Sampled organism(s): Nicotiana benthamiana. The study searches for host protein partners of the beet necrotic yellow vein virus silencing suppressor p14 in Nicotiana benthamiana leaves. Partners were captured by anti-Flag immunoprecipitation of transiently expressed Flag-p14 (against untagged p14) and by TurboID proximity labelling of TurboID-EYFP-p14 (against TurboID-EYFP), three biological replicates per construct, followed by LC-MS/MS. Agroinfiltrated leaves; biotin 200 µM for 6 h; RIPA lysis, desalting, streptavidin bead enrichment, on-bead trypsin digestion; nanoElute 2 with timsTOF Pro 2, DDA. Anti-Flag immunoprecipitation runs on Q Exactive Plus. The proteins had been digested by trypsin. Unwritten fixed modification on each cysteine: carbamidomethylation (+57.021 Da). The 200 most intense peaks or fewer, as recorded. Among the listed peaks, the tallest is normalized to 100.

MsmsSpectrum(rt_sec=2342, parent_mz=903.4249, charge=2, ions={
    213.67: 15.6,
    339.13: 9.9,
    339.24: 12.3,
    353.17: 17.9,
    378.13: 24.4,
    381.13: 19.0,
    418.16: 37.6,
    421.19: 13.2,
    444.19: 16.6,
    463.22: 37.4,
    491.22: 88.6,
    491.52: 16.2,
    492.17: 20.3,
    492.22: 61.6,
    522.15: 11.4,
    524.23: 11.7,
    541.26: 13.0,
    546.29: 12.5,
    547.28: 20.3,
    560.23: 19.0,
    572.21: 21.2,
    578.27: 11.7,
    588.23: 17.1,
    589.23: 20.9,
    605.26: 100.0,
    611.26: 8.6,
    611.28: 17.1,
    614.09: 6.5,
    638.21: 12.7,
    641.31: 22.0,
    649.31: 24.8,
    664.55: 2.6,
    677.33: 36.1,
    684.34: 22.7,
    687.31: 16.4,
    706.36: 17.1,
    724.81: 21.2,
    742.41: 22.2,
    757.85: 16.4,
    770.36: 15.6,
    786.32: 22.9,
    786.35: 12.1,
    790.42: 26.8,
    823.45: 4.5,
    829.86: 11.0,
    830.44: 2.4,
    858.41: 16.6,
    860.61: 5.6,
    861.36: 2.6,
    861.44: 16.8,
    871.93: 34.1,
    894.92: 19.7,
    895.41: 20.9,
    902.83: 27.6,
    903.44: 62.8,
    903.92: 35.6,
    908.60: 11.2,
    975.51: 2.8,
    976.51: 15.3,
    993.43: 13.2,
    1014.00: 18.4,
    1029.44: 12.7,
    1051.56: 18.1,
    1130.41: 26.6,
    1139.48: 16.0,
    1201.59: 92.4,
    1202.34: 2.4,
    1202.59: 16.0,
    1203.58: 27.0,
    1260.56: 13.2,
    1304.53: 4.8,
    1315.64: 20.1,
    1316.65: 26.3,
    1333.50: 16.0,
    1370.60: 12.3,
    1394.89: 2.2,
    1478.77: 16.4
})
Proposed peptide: TM(+15.99)EINPENAIMEELR
Confidence: almost certain, 99%
Other candidates: n/a
Modifications: oxidation on M2 | Elemental formula: C74H124N20O28S2 | Theoretical neutral mass: 1804.8335 Da | Precursor error: +0.9 ppm | Share of listed intensity explained: 40% | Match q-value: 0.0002 | Observed mass: 1804.835 Da
Peak assignments:
546.29: y4+
677.33: y5+
790.42: y6+
861.44: y7+
975.51: y8+
1201.59: y10+
1315.64: y11+
378.13: b3+
491.22: b4+
605.26: b5+
1260.56: b11+
649.31: y11-H2O++
706.36: y12-NH3++
541.26: b5-CH4SO+
588.23: b5-NH3+
894.92: precursor-NH3++
492.22: b4+ isotope
895.41: precursor-NH3++ isotope
1202.59: y10+ isotope
1316.65: y11+ isotope